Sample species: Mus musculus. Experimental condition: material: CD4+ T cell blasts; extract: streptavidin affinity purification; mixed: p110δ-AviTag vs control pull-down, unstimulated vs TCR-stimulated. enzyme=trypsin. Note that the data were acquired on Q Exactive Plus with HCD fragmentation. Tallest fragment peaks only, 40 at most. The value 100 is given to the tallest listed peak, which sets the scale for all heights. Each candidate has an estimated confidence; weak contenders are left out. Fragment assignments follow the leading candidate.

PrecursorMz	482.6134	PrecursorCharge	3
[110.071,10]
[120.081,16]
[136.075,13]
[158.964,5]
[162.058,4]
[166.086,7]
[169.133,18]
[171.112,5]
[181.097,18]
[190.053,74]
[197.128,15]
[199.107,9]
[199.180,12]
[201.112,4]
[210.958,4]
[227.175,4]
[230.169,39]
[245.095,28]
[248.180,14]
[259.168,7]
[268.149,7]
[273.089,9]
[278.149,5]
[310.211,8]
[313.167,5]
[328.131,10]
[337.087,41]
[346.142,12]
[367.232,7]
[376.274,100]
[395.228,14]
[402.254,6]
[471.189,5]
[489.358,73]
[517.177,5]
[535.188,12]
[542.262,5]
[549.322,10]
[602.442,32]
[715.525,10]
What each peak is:
| m/z | ion |
|---|---|
| 376.274 | y1 |
| 489.358 | y2 |
| 602.442 | y3 |
| 715.525 | y4 |
| 190.053 | b1 |
| 337.087 | b2 |
| 535.188 | b4 |
| 273.089 | b2-CH4SO |
| 471.189 | b4-CH4SO |
| 517.177 | b4-H2O |
| 162.058 | a1 |
| 169.133 | int PV-CO |
| 171.112 | int PT-CO |
| 181.097 | int PT-H2O |
| 197.128 | int PV |
| 199.107 | int PT |
| 199.180 | int IL-CO |
| 227.175 | int IL |
| 245.095 | int M(+15.99)P |
| 310.211 | int PVI |
| 328.131 | int M(+15.99)PT-H2O |
| 346.142 | int M(+15.99)PT |
| 395.228 | int PTPV |
| 230.169 | intact tag |
Best candidate: (+42.01)-M(+15.99)M(+15.99)PTPVILLK(+229.16) [99%]
PTMs: acetylation on the N-terminus, oxidation on M1, oxidation on M2 and a TMT 6/10/11-plex tag on K10; Calculated monoisotopic mass: 1444.8236 Da; Error: -3.6 ppm; Intensity explained: 82%; Cleavages seen: 7 of 9; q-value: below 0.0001; From protein: T-complex protein 1 subunit eta (Cct7, P80313); Position in protein: 1-10; Species: Mus musculus; Precursor neutral mass: 1444.818 Da